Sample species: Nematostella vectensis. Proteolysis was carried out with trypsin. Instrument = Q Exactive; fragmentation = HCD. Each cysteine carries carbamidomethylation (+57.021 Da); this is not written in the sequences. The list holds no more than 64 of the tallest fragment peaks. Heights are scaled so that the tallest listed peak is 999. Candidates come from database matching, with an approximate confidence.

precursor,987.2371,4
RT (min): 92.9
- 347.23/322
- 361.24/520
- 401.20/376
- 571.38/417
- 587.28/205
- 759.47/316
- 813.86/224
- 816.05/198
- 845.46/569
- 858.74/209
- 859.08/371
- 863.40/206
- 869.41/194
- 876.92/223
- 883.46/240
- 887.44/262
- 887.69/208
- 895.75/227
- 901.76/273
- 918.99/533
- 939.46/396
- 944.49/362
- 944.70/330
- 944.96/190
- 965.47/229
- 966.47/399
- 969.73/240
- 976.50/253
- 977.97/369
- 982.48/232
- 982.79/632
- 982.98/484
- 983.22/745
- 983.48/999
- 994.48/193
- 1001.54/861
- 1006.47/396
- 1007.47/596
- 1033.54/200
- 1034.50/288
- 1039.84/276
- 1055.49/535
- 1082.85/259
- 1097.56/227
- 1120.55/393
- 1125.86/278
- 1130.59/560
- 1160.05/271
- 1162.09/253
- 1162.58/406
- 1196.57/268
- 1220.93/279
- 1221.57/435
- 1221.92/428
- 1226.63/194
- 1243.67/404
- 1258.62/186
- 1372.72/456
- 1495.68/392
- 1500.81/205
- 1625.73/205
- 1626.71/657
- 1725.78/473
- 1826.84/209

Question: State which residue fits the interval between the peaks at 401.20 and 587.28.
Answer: The gap equals 186.08 and corresponds to tryptophan (W), which has a residue mass of 186.08.

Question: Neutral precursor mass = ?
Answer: 3944.919 Da [(m/z − 1.00728) × 4].

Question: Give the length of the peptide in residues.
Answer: A total of 34 residues.

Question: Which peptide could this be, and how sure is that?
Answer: ATLDWLEHNQSAEKEEIDAHQKELEGVCNPIITK
Match confidence: confident

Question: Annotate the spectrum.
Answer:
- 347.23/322 none
- 361.24/520 y3
- 401.20/376 b4
- 571.38/417 y5
- 587.28/205 b5
- 759.47/316 none
- 813.86/224 none
- 816.05/198 b21 3+
- 845.46/569 y7
- 858.74/209 b22 3+
- 859.08/371 b22 3+ iso1
- 863.40/206 none
- 869.41/194 none
- 876.92/223 b15 2+
- 883.46/240 y15 2+
- 887.44/262 none
- 887.69/208 none
- 895.75/227 none
- 901.76/273 b23 3+
- 918.99/533 y16 2+
- 939.46/396 b24 3+
- 944.49/362 none
- 944.70/330 none
- 944.96/190 none
- 965.47/229 none
- 966.47/399 b8
- 969.73/240 none
- 976.50/253 y17 2+
- 977.97/369 none
- 982.48/232 b25 3+
- 982.79/632 none
- 982.98/484 prec-NH3 4+
- 983.22/745 prec-NH3 4+ iso1
- 983.48/999 prec-NH3 4+ iso2
- 994.48/193 none
- 1001.54/861 y9
- 1006.47/396 none
- 1007.47/596 none
- 1033.54/200 none
- 1034.50/288 b27 3+
- 1039.84/276 y27 3+
- 1055.49/535 b18 2+
- 1082.85/259 y28 3+
- 1097.56/227 y19 2+
- 1120.55/393 y29 3+
- 1125.86/278 b29 3+
- 1130.59/560 y10
- 1160.05/271 none
- 1162.09/253 y20 2+
- 1162.58/406 y20 2+ iso1
- 1196.57/268 none
- 1220.93/279 y31 3+
- 1221.57/435 none
- 1221.92/428 none
- 1226.63/194 y11-NH3
- 1243.67/404 y11
- 1258.62/186 y32 3+
- 1372.72/456 y12
- 1495.68/392 b13
- 1500.81/205 y13
- 1625.73/205 none
- 1626.71/657 none
- 1725.78/473 none
- 1826.84/209 none

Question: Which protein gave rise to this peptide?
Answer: Heat shock protein 70 (NEMVEDRAFT_v1g195315, A7T144), residues 577 to 610.

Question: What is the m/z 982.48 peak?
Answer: Identity of m/z 982.48: b25 3+ - the first 25 residues (ATLDWLEHNQSAEKEEIDAHQKELE), charge 3+.

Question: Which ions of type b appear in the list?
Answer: b4, b5, b8, b13, b15, b18, b21, b22, b23, b24, b25, b27 and b29.